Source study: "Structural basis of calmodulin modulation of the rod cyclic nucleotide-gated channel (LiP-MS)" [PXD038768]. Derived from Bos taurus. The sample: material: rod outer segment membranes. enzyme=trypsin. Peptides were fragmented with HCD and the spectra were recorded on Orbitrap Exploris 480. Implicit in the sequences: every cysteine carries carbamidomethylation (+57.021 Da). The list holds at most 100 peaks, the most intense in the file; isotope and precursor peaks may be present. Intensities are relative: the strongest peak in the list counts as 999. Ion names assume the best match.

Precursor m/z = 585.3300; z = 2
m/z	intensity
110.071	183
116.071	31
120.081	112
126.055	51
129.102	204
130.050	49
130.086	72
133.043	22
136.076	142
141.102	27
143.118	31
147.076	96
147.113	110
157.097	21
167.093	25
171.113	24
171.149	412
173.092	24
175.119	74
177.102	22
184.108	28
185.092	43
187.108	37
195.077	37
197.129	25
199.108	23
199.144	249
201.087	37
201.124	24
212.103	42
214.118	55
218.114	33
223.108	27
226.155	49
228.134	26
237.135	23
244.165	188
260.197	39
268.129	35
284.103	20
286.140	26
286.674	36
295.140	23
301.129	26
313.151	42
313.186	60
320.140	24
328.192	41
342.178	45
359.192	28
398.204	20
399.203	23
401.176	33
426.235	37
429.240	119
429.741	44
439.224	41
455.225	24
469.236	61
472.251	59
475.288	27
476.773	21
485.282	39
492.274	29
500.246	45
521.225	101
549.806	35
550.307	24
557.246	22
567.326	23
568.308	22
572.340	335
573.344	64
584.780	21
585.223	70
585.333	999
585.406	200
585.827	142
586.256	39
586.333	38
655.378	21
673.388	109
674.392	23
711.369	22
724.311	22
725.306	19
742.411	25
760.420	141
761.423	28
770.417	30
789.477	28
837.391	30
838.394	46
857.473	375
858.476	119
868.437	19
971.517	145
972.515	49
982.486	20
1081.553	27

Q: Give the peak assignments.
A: 147.113 (y1), 260.197 (y2), 475.288 (y4), 572.340 (y5), 286.674 (y5++), 673.388 (y6), 760.420 (y7), 857.473 (y8), 429.240 (y8++), 971.517 (y9), 199.144 (b2), 313.186 (b3), 129.102 (y1-H2O), 130.086 (y1-NH3), 655.378 (y6-H2O), 328.192 (y6-H2O++), 742.411 (y7-H2O), 171.149 (a2), 585.333 (prec++), 157.097 (PS-CO internal), 171.113 (TP-CO internal), 184.108 (NP-CO internal), 185.092 (PS internal), 199.108 (TP internal), 212.103 (NP internal), 214.118 (VN internal), 268.129 (PST-H2O internal), 286.140 (PST internal), 295.140 (PSQ-H2O internal), 313.151 (PSQ internal), 398.204 (VNPS internal), 426.235 (PSQL internal), 429.741 (y8++ M+1), 573.344 (y5 M+1), 674.392 (y6 M+1), 761.423 (y7 M+1), 858.476 (y8 M+1), 972.515 (y9 M+1)

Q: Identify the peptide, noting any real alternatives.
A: VVNPSTPSQLK
Chance of being right: 99%

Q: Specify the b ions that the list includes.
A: b2 and b3.

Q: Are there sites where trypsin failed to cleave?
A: No missed sites.

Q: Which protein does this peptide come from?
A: Acyl-coenzyme A thioesterase 8 (ACOT8, F6RWU6), residues 187 to 197.